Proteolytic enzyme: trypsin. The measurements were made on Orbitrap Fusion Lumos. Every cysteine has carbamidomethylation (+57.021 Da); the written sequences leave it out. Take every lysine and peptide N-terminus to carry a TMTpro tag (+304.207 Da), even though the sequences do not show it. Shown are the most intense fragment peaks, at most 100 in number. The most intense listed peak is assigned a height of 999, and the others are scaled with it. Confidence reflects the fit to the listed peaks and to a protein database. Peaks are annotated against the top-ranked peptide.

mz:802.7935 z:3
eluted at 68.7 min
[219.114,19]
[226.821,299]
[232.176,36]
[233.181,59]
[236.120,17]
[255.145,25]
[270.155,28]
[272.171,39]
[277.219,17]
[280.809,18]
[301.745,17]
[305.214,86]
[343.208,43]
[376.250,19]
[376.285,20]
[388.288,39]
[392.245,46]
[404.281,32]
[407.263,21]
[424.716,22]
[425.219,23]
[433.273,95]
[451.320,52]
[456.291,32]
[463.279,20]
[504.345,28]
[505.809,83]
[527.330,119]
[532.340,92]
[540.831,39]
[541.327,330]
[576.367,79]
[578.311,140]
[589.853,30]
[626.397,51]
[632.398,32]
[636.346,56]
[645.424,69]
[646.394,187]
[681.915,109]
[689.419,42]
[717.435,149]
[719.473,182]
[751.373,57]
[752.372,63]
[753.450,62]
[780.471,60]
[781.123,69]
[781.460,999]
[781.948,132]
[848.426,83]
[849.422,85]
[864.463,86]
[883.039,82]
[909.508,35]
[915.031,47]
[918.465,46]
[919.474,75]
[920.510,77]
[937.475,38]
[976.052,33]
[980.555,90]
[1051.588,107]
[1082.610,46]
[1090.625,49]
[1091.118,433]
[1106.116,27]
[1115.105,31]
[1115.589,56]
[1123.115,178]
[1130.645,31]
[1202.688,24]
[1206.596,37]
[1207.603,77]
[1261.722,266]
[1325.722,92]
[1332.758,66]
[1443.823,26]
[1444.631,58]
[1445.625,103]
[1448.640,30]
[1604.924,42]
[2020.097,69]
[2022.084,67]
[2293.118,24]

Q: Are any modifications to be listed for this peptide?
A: Yes, modified as follows: oxidation on M12.

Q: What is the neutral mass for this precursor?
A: 2405.359 Da, from (m/z − 1.00728) × 3.

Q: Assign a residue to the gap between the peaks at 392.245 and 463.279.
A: Measured gap 71.034 versus residue mass 71.037: a match to alanine (A).

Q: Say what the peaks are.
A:
- 255.145: y2-NH3
- 272.171: y2
- 305.214: whole tag
- 343.208: y3
- 392.245: b1
- 456.291: y4
- 463.279: b2
- 505.809: b4^2+
- 541.327: b5^2+
- 578.311: b3
- 589.853: b6^2+
- 626.397: y6
- 646.394: b7^2+
- 681.915: b8^2+
- 717.435: b9^2+
- 780.471: y8-CH4SO
- 781.460: parent-CH4SO^3+
- 781.948: b10^2+
- 883.039: y15-CH4SO^2+
- 909.508: y9-CH4SO
- 915.031: y15^2+
- 980.555: y10-CH4SO
- 1051.588: y11-CH4SO
- 1115.589: y11
- 1261.722: y13-CH4SO
- 1325.722: y13
- 1332.758: y14-CH4SO

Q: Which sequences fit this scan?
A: SADKAPLAAEAM[Oxidation]GIIAPR
Probability correct: 0.99
Next best: -

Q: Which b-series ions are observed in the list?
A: b1, b2, b3, b4, b5, b6, b7, b8, b9 and b10.

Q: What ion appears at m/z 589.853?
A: The ion observed at m/z 589.853 is b6^2+. It represents the first 6 residues (SADKAP), charge 2+.